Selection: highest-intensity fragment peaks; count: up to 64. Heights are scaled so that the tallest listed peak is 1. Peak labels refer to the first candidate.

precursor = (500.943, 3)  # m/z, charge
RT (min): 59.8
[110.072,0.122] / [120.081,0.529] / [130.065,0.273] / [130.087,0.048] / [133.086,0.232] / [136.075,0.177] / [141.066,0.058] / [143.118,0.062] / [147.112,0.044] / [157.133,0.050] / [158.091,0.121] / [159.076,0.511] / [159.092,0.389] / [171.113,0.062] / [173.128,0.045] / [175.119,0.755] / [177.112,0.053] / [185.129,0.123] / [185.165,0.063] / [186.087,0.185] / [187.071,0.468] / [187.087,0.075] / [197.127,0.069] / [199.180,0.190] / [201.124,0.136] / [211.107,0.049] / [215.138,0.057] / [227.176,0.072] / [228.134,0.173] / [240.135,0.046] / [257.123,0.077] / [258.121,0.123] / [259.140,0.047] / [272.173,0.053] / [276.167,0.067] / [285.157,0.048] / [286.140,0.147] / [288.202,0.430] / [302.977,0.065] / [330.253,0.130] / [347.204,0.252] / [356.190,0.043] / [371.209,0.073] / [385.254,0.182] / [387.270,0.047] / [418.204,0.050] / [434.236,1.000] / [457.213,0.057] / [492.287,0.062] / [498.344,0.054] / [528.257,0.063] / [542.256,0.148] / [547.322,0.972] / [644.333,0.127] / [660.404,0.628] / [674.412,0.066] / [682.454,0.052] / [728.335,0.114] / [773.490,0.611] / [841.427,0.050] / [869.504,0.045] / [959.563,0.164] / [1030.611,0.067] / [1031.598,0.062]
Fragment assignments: [(175.119, "y1 +R"), (276.167, "y2 +T"), (347.204, "y3 +A"), (434.236, "y4 +S"), (547.322, "y5 +L"), (660.404, "y6 +L"), (773.490, "y7 +L"), (959.563, "y8 +W"), (1030.611, "y9 +A"), (187.071, "b2 +DA"), (286.140, "b3 +V"), (542.256, "b6 +GQA"), (728.335, "b7 +W"), (841.427, "b8 +L"), (158.091, "y1-NH3"), (259.140, "y2-NH3"), (159.076, "a2"), (143.118, "internal AV-CO"), (171.113, "internal AV"), (173.128, "internal LS-CO"), (186.087, "internal GQ"), (199.180, "internal LL-CO"), (201.124, "internal LS"), (227.176, "internal LL"), (228.134, "internal AVG"), (257.123, "internal GQA"), (285.157, "internal VGQ"), (371.209, "internal AWL"), (159.092, "imm W")]
Peptide call: DAVGQAWLLLSATR - 99%
Molecular formula: C67H109N19O20
Monoisotopic mass: 1499.8096 Da
Explained intensity: 67%
Bond coverage: 11 of 13

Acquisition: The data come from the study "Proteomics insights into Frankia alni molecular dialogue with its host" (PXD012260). Species of origin: Frankia alni ACN14a. Sample details: strain: ACN14a. Protease used: trypsin. Run on Q Exactive.